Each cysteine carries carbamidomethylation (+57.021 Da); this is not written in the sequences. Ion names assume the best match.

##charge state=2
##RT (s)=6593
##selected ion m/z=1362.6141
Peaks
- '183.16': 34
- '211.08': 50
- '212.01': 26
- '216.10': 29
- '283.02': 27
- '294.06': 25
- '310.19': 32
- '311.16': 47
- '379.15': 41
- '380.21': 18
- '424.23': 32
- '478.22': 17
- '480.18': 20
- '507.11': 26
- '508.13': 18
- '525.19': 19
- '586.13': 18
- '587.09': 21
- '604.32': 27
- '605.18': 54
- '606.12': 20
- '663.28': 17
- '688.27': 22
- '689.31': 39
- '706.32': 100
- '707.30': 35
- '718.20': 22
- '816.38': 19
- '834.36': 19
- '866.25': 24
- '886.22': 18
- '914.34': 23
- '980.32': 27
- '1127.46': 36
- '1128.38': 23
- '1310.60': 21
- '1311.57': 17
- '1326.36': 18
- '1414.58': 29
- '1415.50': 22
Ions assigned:
y2 283.02
y6 706.32
y7 834.36
y11 1310.60
b2 212.01
b3 311.16
b6 718.20
b8 980.32
b9 1127.46
b12 1414.58
y4-H2O 478.22
y6-H2O 688.27
y6-NH3 689.31
y7-H2O 816.38
b3-NH3 294.06
b5-NH3 586.13
y6 13C 707.30
b9 13C 1128.38
y11 13C 1311.57
b12 13C 1415.50
Proposed sequence: NPVYEDFDFSEAPMFTQPLVNTY
Probability: 90%
Formula: C126H174N26O40S | Calculated mass: 2723.2101 Da | Mass error: +1.3 ppm | Explained intensity: 52% | From protein: Myosin-binding protein C, slow-type (MYBPC1, Q00872) | Protein positions: 1035-1057 | Organism: Homo sapiens | Neutral mass: 2723.214 Da | Residues the ladder does not order: N1-P2, Y4-D6, F7-D8, S10-A12, P13-T16, P18-N21, T22-Y23

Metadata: Taxon: Homo sapiens. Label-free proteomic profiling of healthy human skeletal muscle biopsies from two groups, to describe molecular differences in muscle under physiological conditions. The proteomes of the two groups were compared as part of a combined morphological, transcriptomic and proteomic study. Experimental condition: material: skeletal muscle biopsy; clinical group: healthy (no neuromuscular disorder); extract: whole tissue protein lysate, tryptic digest. Proteolytic enzyme: trypsin. Instrument and fragmentation method: Orbitrap Fusion Lumos, HCD. Fragment m/z values are accurate only to about 0.5.